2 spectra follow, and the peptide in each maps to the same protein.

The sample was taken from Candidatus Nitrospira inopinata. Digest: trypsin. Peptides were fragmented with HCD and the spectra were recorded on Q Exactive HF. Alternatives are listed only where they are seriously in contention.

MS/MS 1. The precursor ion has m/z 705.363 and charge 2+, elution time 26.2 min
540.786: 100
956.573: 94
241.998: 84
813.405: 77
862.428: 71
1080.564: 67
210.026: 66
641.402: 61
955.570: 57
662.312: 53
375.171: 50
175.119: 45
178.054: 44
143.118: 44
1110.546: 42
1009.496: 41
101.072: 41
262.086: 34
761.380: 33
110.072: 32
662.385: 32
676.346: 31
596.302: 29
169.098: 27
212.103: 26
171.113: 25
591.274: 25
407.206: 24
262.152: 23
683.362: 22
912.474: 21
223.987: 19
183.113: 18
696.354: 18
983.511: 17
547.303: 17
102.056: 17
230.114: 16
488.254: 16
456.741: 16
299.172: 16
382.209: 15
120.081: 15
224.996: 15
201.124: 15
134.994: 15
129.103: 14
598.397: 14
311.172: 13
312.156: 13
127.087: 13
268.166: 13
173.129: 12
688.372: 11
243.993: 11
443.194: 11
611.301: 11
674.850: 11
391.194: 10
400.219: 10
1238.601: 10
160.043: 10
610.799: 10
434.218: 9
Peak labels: [(175.119, "y1"), (434.218, "y3"), (547.303, "y4"), (676.346, "y5"), (813.405, "y6"), (407.206, "y6^2+"), (912.474, "y7"), (456.741, "y7^2+"), (983.511, "y8"), (1080.564, "y9"), (540.786, "y9^2+"), (201.124, "b2"), (596.302, "y10-H2O^2+"), (183.113, "b2-H2O"), (312.156, "b3-H2O"), (173.129, "a2"), (696.354, "parent-H2O^2+"), (268.166, "int PAV"), (101.072, "imm. Q"), (102.056, "imm. E"), (110.072, "imm. H")]
Top hit: LSEPAVHELMQR, 90%

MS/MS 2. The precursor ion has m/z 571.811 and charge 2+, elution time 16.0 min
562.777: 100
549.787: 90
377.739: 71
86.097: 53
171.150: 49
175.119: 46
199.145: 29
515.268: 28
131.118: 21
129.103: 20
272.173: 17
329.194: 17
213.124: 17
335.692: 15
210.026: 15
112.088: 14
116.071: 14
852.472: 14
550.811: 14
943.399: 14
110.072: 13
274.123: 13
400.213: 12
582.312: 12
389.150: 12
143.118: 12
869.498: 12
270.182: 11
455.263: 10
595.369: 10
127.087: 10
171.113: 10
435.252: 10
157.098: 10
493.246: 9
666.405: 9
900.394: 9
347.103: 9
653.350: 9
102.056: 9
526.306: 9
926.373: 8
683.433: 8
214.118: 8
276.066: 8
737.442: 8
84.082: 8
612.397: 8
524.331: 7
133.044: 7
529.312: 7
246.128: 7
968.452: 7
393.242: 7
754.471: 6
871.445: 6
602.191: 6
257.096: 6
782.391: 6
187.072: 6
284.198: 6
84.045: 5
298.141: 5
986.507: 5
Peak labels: [(175.119, "y1"), (272.173, "y2"), (612.397, "y5"), (683.433, "y6"), (754.471, "y7"), (377.739, "y7^2+"), (869.498, "y8"), (435.252, "y8^2+"), (515.268, "y9^2+"), (274.123, "b2"), (389.150, "b3"), (871.445, "b8"), (524.331, "y4-NH3"), (595.369, "y5-NH3"), (666.405, "y6-NH3"), (737.442, "y7-NH3"), (852.472, "y8-NH3"), (246.128, "a2"), (214.118, "int AAA"), (347.103, "int C[Carbamidomethyl]DA"), (86.097, "imm. L/I"), (112.088, "imm. R-NH3"), (133.044, "imm. C(cam)")]
Top hit: LC[Carbamidomethyl]DAAALRPR, 99%

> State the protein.
2-methylcitrate dehydratase (prpD, A0A0S4KNH1).

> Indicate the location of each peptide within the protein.
LCDAAALRPR (150-159), LSEPAVHELMQR (372-383).

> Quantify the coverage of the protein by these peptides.
They cover 22 of 479 residues (5%).